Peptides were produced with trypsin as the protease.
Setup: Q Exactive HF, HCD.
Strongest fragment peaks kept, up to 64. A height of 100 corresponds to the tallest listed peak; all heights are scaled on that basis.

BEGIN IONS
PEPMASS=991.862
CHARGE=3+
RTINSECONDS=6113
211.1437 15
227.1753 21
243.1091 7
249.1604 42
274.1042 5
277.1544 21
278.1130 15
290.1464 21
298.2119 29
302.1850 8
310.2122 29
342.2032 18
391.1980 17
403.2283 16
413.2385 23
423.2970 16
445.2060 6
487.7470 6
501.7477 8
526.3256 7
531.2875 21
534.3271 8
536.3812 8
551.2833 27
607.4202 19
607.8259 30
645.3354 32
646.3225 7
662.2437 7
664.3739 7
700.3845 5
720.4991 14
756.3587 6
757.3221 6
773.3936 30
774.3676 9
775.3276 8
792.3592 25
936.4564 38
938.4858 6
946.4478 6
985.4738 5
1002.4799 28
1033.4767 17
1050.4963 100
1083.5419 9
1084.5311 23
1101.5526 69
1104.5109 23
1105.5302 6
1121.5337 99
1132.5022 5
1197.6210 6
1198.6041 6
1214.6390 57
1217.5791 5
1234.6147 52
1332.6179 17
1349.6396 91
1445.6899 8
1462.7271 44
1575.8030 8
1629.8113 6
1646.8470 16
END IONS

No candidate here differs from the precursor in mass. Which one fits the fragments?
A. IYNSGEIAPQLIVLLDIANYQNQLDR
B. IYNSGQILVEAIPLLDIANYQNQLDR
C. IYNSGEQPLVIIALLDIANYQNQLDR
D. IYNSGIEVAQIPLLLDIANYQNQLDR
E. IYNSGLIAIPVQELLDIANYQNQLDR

C.

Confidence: firm, 99%
Identified fragments: 290.1464 -> y(2), 403.2283 -> y(3), 531.2875 -> y(4), 645.3354 -> y(5), 773.3936 -> y(6), 936.4564 -> y(7), 1050.4963 -> y(8), 1121.5337 -> y(9), 1234.6147 -> y(10), 1349.6396 -> y(11), 1462.7271 -> y(12), 1575.8030 -> y(13), 1646.8470 -> y(14), 277.1544 -> b(2), 391.1980 -> b(3), 792.3592 -> b(7), 1002.4799 -> b(9), 1101.5526 -> b(10), 1214.6390 -> b(11), 756.3587 -> y(6)-NH3, 1033.4767 -> y(8)-NH3, 1104.5109 -> y(9)-NH3, 1217.5791 -> y(10)-NH3, 1332.6179 -> y(11)-NH3, 1445.6899 -> y(12)-NH3, 1629.8113 -> y(14)-NH3, 775.3276 -> b(7)-NH3, 985.4738 -> b(9)-NH3, 1083.5419 -> b(10)-H2O, 1084.5311 -> b(10)-NH3, 1197.6210 -> b(11)-NH3, 249.1604 -> a(2), 211.1437 -> internal-PL, 227.1753 -> internal-II, 243.1091 -> internal-QN, 274.1042 -> internal-SGE, 278.1130 -> internal-YN, 298.2119 -> internal-IIA, 310.2122 -> internal-PLV, 342.2032 -> internal-LLD, 413.2385 -> internal-ALLD, 423.2970 -> internal-PLVI, 536.3812 -> internal-PLVII, 607.4202 -> internal-PLVIIA